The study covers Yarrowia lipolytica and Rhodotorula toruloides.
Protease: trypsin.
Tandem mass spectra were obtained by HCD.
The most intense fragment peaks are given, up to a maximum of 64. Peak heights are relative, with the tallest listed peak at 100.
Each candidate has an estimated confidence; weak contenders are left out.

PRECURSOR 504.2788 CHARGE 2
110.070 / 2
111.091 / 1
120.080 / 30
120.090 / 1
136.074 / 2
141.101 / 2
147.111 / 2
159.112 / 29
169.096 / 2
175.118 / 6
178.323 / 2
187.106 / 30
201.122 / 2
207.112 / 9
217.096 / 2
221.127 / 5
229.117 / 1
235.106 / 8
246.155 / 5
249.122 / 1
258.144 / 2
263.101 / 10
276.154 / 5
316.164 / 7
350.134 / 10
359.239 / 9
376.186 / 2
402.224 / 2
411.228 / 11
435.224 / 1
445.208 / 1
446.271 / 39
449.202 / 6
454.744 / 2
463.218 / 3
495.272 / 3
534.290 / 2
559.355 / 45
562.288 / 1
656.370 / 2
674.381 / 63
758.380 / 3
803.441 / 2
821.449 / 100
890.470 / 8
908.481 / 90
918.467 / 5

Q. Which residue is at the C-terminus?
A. Arginine, symbol R.

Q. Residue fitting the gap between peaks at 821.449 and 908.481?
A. gap=87.032; residue=serine (S); residue mass=87.032

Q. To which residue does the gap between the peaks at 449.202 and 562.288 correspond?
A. The gap amounts to 113.086; the matching residue is leucine or isoleucine (L/I) at residue mass 113.084.

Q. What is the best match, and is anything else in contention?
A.
  VSFDLSLAR: confident

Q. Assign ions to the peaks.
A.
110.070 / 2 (?)
111.091 / 1 (?)
120.080 / 30 (imm F)
120.090 / 1 (?)
136.074 / 2 (?)
141.101 / 2 (?)
147.111 / 2 (?)
159.112 / 29 (a2)
169.096 / 2 (b2-18)
175.118 / 6 (y1)
178.323 / 2 (?)
187.106 / 30 (b2)
201.122 / 2 (internal LS)
207.112 / 9 (internal SF-28)
217.096 / 2 (internal SF-18)
221.127 / 5 (?)
229.117 / 1 (internal DL)
235.106 / 8 (internal SF)
246.155 / 5 (y2)
249.122 / 1 (?)
258.144 / 2 (?)
263.101 / 10 (internal FD)
276.154 / 5 (?)
316.164 / 7 (b3-18)
350.134 / 10 (internal SFD)
359.239 / 9 (y3)
376.186 / 2 (internal FDL)
402.224 / 2 (y7-18^2)
411.228 / 11 (y7^2)
435.224 / 1 (?)
445.208 / 1 (?)
446.271 / 39 (y4)
449.202 / 6 (b4)
454.744 / 2 (y8^2)
463.218 / 3 (internal SFDL)
495.272 / 3 (prec-18^2)
534.290 / 2 (a5)
559.355 / 45 (y5)
562.288 / 1 (b5)
656.370 / 2 (y6-18)
674.381 / 63 (y6)
758.380 / 3 (?)
803.441 / 2 (y7-18)
821.449 / 100 (y7)
890.470 / 8 (y8-18)
908.481 / 90 (y8)
918.467 / 5 (?)